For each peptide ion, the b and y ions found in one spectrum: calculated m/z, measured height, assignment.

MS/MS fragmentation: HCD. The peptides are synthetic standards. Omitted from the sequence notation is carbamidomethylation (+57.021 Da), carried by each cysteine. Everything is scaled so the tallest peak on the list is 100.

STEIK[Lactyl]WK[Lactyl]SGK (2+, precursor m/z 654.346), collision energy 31
147.113 51 y1
189.087 58 b2
204.134 39 y2
291.166 85 y3
316.169 14 b5++
318.130 66 b3
431.214 9 b4
439.243 3 y6++
491.282 55 y4
495.785 4 y7++
560.306 3 y8++
581.293 1 b9++
631.330 8 b5
677.362 100 y5
817.409 67 b6
877.478 75 y6
990.562 23 y7
1017.525 3 b7
1119.604 8 y8
1161.579 1 b9

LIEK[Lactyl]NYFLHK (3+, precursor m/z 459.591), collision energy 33
147.113 35 y1
227.175 25 b2
284.172 100 y2
397.256 48 y3
511.277 13 y7++
544.324 56 y4
632.340 6 y9++
707.388 42 y5
821.430 62 y6
1021.547 26 y7
1150.589 15 y8

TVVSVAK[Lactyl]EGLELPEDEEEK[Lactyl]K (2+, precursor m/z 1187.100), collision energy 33
147.113 4 y1
201.123 27 b2
300.192 12 b3
347.229 22 y2
387.224 11 b4
476.271 7 y3
486.292 4 b5
605.314 11 y4
734.357 17 y5
849.384 15 y6
978.426 3 y7
1075.479 100 y8
1188.563 29 y9
1317.606 19 y10
1430.690 7 y11
1487.711 29 y12
1616.754 11 y13

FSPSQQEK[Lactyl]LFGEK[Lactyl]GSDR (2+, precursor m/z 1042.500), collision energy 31
175.119 75 y1
235.108 4 b2
290.146 10 y2
377.178 9 y3
419.193 6 b4
434.199 47 y4
484.228 12 y8++
547.251 10 b5
559.280 5 b9++
634.315 24 y5
675.310 8 b6
763.358 13 y6
804.352 1 b7
820.380 96 y7
825.904 8 b13++
833.408 6 y13++
854.415 1 b14++
876.924 2 y14++
925.450 100 y15++
955.444 1 b16++
967.448 95 y8
968.966 10 y16++
1004.468 7 b8
1080.532 49 y9
1117.552 10 b9
1264.621 7 b10
1280.648 40 y10
1321.642 3 b11
1409.691 20 y11
1450.685 3 b12
1537.749 24 y12
1665.808 7 y13
1752.840 3 y14
1849.893 3 y15

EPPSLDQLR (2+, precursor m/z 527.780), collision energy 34
175.119 18 y1
227.103 4 b2
288.203 6 y2
414.732 22 y7++
416.262 20 y3
463.259 11 y8++
531.289 34 y4
644.373 20 y5
731.405 44 y6
828.457 100 y7

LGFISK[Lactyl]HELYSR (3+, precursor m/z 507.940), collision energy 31
171.113 43 b2
175.119 24 y1
262.151 20 y2
318.181 29 b3
402.704 37 y6++
425.214 29 y3
492.761 1 b8++
502.762 39 y7++
538.298 34 y4
546.278 99 y8++
602.820 77 y9++
667.341 52 y5
674.351 1 b11++
676.354 51 y10++
704.865 100 y11++
804.400 89 y6
984.515 3 b8
1004.516 12 y7
1091.548 64 y8
1204.632 8 y9

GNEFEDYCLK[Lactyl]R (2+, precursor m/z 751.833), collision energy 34
172.072 100 b2
175.119 65 y1
301.114 67 b3
375.235 40 y2
448.183 6 b4
488.319 35 y3
577.225 3 b5

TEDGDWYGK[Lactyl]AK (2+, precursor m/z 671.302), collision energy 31
147.113 29 y1
218.150 30 y2
231.098 100 b2
346.124 20 b3
403.146 3 b4
412.719 2 y6++
418.266 18 y3
475.287 80 y4
518.173 9 b5
638.351 60 y5
704.252 2 b6
824.430 49 y6
867.316 1 b7
939.457 13 y7
996.479 30 y8
1111.505 85 y9
1195.490 1 b10
1240.548 8 y10

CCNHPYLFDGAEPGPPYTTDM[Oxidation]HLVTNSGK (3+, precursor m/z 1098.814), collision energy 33
147.113 100 y1
204.134 56 y2
405.209 56 y4
605.325 78 y6
838.901 96 y15++

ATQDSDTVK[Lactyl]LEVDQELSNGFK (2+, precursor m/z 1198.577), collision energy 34
147.113 32 y1
294.181 24 y2
351.203 29 y3
465.246 19 y4
552.278 46 y5
665.362 36 y6
839.438 100 y14++
922.463 32 y8
1037.490 42 y9
1136.558 33 y10
1265.601 61 y11
1378.685 35 y12
1578.801 62 y13

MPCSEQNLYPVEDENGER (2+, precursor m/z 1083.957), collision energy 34
175.119 25 y1
361.183 4 y3
389.131 11 b3
475.226 6 y4
604.265 24 y10++
604.269 24 y5
605.206 6 b5
719.295 9 y6
848.338 6 y7
947.406 9 y8
960.391 7 b8
1044.459 100 y9
1207.523 41 y10
1320.607 17 y11
1434.650 12 y12
1562.708 8 y13
1778.783 7 y15

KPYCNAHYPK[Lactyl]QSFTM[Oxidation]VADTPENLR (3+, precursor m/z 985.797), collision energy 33
175.119 44 y1
226.155 18 b2
288.203 6 y2
314.674 5 y5++
402.246 16 y3
531.289 6 y4
628.341 67 y5
729.389 97 y6
844.416 60 y7
915.453 100 y8
961.470 12 y16++
1014.521 63 y9
1161.557 23 y10
1262.604 22 y11
1409.673 8 y12
1496.705 10 y13
1624.764 5 y14

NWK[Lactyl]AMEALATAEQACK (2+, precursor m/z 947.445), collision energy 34
147.113 92 y1
301.130 9 b2
501.246 100 b3
572.283 27 b4
903.403 13 b7

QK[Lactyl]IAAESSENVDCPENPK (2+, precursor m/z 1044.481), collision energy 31
147.113 5 y1
244.166 50 y2
329.182 100 b2
358.208 22 y3
442.266 49 b3
487.251 2 y4
513.303 19 b4
584.304 79 y5
713.383 3 b6
800.415 1 b7
859.361 1 y7
922.902 1 b16++
958.430 1 y8
1016.490 1 b9
1344.628 1 b12